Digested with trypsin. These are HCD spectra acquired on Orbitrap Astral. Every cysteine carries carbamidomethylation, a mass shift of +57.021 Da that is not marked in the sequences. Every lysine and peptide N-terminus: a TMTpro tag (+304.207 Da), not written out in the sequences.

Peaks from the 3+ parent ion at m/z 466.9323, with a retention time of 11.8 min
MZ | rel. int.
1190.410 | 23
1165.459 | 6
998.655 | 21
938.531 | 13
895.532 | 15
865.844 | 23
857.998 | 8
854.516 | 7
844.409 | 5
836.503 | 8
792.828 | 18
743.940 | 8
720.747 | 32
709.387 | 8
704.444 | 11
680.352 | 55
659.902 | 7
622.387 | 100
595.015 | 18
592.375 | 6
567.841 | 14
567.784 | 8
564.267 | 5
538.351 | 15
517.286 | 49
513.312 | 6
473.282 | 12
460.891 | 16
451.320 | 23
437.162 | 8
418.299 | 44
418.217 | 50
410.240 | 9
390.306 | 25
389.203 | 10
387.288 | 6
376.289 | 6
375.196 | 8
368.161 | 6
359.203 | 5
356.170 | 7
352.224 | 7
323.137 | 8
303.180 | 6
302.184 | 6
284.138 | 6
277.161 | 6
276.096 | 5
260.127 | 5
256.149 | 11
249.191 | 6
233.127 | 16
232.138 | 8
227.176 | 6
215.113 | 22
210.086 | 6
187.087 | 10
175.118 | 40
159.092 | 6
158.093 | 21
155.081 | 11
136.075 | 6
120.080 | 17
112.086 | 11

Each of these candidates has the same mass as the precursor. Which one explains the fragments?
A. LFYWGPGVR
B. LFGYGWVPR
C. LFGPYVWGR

Choice C, LFGPYVWGR. The counts of b and y ions that match are 2 for A, 4 for B and 8 for C.

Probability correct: 0.99
Peak labels:
175.118  y1 +R
232.138  y2 +G
418.217  y3 +W
517.286  y4 +V
680.352  y5 +Y
389.203  y6^2 +P
418.299  b1 +L
622.387  b3 +FG
158.093  y1-NH3
215.113  y2-NH3
390.306  a1
155.081  GP internal
112.086  imm. R-NH3
120.080  imm. F
136.075  imm. Y
159.092  imm. W